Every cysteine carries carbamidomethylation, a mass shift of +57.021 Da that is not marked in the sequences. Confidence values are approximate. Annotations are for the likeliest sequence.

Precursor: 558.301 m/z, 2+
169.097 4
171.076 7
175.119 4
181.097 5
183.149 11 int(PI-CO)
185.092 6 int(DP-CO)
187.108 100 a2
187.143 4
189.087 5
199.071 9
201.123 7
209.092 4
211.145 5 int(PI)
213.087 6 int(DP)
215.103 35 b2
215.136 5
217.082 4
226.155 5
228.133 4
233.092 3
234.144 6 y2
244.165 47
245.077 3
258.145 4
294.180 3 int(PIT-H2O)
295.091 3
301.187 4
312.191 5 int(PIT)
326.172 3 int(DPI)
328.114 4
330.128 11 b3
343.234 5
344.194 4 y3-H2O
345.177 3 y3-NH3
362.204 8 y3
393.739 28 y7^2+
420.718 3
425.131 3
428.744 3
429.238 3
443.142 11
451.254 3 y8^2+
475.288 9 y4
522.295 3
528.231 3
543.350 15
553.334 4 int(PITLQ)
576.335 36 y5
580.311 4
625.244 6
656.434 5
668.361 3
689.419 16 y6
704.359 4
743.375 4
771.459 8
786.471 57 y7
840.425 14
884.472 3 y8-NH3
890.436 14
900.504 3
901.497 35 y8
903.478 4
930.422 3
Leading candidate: DVDPITLQSK, probability 99%
PTMs: none
Molecular formula: C48H82N12O18
Explained intensity: 61%
Backbone bonds with an ion: 7 of 9
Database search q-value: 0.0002
Species: Aquifex aeolicus
Measured neutral mass: 1114.587 Da
Order not shown by the fragments: D1-V2, S9-K10

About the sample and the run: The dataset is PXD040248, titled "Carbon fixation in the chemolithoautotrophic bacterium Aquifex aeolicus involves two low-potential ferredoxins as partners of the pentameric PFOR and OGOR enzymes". The sample was taken from Aquifex aeolicus. Sample details: strain: VF5; material: cells; medium: SME mineral medium with thiosulfate under H2/CO2; time: late exponential phase; extract: total protein extract (5% SDS), S-Trap digestion. The sample was digested using trypsin. MS instrument: Q Exactive | fragmentation: HCD.